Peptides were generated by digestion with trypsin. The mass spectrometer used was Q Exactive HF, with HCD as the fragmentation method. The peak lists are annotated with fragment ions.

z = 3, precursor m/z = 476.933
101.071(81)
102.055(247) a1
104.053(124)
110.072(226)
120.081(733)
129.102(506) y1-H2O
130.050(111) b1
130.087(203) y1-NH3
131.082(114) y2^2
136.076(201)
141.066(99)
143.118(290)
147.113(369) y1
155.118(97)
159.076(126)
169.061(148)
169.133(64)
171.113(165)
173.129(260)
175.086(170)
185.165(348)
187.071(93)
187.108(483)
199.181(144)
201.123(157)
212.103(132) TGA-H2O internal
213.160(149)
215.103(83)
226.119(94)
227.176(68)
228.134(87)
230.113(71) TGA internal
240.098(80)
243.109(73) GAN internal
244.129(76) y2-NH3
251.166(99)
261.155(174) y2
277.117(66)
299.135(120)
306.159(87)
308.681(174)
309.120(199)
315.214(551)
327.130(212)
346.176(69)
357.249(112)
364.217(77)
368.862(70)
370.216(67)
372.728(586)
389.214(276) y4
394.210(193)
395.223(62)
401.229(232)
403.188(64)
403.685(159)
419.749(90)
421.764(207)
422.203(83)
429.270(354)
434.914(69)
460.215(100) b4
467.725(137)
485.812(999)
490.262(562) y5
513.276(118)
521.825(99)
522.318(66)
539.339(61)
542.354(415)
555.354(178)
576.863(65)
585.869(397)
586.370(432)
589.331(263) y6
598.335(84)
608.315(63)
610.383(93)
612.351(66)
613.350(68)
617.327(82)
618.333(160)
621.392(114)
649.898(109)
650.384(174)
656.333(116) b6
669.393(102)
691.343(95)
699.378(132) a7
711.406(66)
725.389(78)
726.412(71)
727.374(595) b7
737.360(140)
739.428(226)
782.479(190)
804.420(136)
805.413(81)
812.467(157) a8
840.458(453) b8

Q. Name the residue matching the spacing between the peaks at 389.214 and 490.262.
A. The spacing comes out at 101.048. That corresponds to threonine (T), residue mass 101.048.

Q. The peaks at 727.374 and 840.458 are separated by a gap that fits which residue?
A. They sit 113.084 apart, and that matches leucine or isoleucine (L/I) (residue mass 113.084).

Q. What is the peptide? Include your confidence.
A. {"(ac)-SSSRPVALVTGANK": "99%"}
Looks chimeric with: AVLNPTPIK, charge 2, m/z 476.80; its peaks: b2 171.113, y3 357.249, y5 555.354, y6 669.393, y7 782.479